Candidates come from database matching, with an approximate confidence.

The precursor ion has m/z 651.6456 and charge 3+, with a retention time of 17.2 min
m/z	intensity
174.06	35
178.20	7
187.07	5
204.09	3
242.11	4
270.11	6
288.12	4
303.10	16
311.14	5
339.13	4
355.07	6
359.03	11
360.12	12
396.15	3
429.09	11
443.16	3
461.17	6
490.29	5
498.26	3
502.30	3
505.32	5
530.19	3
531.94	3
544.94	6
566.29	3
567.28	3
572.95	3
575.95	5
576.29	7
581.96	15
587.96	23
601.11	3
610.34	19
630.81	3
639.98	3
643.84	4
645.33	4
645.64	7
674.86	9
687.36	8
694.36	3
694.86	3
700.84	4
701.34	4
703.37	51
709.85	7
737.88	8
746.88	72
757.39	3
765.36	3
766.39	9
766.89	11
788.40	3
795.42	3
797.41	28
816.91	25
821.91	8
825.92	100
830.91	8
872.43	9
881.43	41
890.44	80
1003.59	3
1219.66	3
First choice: [+42.0106]-MEGTSGESETQRKKELT, probability 99%
Mods: acetylation on the N-terminus
Molecular formula: C78H133N23O33S
Cleavages seen: 9 of 16
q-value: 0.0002
Protein match: HotDog ACOT-type domain-containing protein (LOC112282556, A0A2K1KLC9)
Taxon: Physcomitrium patens
Measured neutral mass: 1951.915 Da
Marked peaks: 825.92 is y(15)^2; 890.44 is y(16)^2; 746.88 is y(13)^2; 703.37 is y(12)^2; 881.43 is y(16)-18^2; 174.06 is b(1); 797.41 is y(14)^2; 816.91 is y(15)-18^2; 610.34 is y(10)^2; 303.10 is b(2); 360.12 is b(3); 674.86 is y(11)^2; 737.88 is y(13)-18^2; 645.64 is prec-18^3; 270.11 is EGT-18 internal; 461.17 is b(4); 187.07 is EG internal; 490.29 is y(4); 288.12 is EGT internal; 531.94 is y(14)^3; 530.19 is b(5)-18; 694.86 is y(12)-17^2; 502.30 is y(8)^2; 788.40 is y(14)-18^2; 694.36 is y(12)-18^2; 443.16 is b(4)-18; 1219.66 is y(10); 1003.59 is y(8)

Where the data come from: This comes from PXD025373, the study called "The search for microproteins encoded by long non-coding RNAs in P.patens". Sampled organism(s): Physcomitrium patens. Conditions of this sample: material: gametophore; extract: endogenous peptides. These peptides were analyzed without prior protease digestion. Precursors were fragmented using HCD; instrument: Q Exactive HF.